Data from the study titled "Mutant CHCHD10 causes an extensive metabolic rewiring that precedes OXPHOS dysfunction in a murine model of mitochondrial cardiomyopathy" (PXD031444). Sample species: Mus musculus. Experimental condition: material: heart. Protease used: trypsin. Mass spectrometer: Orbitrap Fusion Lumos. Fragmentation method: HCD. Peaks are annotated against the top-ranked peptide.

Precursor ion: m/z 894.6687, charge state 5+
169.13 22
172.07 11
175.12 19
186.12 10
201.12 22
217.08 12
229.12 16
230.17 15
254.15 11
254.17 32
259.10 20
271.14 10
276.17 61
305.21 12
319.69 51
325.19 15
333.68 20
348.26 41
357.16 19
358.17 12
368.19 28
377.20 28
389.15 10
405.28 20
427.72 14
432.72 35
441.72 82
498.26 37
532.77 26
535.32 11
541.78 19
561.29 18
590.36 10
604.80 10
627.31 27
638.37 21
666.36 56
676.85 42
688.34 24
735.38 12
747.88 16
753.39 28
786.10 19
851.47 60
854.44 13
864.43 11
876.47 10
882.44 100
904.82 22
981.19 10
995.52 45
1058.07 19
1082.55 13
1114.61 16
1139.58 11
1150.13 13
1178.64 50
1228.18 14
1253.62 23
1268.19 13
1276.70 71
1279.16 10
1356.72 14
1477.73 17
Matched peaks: 175.12 is y1 +R, 276.17 is y2 +T, 688.34 is y5 +PWE, 747.88 is y12 2+, 1058.07 is y15 2+ +TSK(tmtpro), 1114.61 is y16 2+ +L, 1150.13 is y17 2+ +A, 1178.64 is y18 2+ +G, 786.10 is y18 3+, 1228.18 is y19 2+ +V, 1276.70 is y20 2+ +P, 851.47 is y20 3+, 1356.72 is y21 2+ +C(cam), 904.82 is y21 3+, 1477.73 is y12-NH3, 1268.19 is y20-NH3 2+, 535.32 is b2-CH4SO, 666.36 is b3-CH4SO, 753.39 is b4-CH4SO, 882.44 is b5-CH4SO, 995.52 is b6-CH4SO, 1082.55 is b7-CH4SO, 1139.58 is b8-CH4SO, 1253.62 is b9-CH4SO, 254.15 is internal-PVG, 259.10 is internal-SGN, 271.14 is internal-GNV, 325.19 is internal-PVGA, 357.16 is internal-C(cam)PV, 358.17 is internal-SGNV, 389.15 is internal-DIC(cam), 305.21 is whole tag
Leading candidate: (tmtpro)-M(ox)FMSELSGNVIDIC(cam)PVGALTSK(tmtpro)PYAFTARPWETR
Probability correct: 80%
Runners-up: (tmtpro)-MFM(ox)SELSGNVIDIC(cam)PVGALTSK(tmtpro)PYAFTARPWETR, 10%
Protein: NADH-ubiquinone oxidoreductase 75 kDa subunit, mitochondrial (Ndufs1, Q91VD9)
Residues: 213-246
Species: Mus musculus
Precursor neutral mass: 4468.307 Da